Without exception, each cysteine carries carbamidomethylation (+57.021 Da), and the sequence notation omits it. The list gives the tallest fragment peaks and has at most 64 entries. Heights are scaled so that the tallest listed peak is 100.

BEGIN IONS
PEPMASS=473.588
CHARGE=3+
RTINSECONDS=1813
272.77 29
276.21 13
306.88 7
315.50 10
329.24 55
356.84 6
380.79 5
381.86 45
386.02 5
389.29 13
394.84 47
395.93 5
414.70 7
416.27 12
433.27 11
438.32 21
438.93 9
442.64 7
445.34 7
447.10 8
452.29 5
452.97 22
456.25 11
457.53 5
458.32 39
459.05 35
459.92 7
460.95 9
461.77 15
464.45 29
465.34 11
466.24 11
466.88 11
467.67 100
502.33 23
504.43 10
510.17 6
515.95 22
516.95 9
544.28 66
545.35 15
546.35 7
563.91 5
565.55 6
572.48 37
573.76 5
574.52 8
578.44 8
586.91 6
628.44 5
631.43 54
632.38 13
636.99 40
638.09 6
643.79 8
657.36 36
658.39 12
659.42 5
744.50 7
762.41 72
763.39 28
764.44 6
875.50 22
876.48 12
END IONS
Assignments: 272.77: b5++, 276.21: y2, 329.24: b6++, 381.86: y6++, 389.29: y3, 394.84: b7++, 416.27: b4, 438.32: y7++, 459.05: b8++, 467.67: precursor-H2O+++, 502.33: y4, 515.95: b9++, 544.28: b5, 545.35: b5 13C, 572.48: b10++, 631.43: y5, 632.38: y5 13C, 636.99: b11++, 657.36: b6, 658.39: b6 13C, 762.41: y6, 763.39: y6 13C, 875.50: y7, 876.48: y7 13C
Plausible peptides: {"RAGMQIMELLEK": "secure"}
Molecular formula: C60H107N17O18S2
Calculated mass: 1417.7421 Da
Share of listed intensity explained: 69%
Bond coverage: 8 of 11
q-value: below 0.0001
Neutral mass: 1417.742 Da
Order not shown by the fragments: R1-M4

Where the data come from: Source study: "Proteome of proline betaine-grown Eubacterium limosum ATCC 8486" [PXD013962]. Source organism: Eubacterium limosum. Sample details: strain: ATCC 8486; material: cells; medium: defined medium with 50 mM proline betaine; treatment: growth substrate proline betaine. The peptides result from digestion with trypsin. Source instrument: Orbitrap Fusion. Fragment tolerance: 0.5 m/z.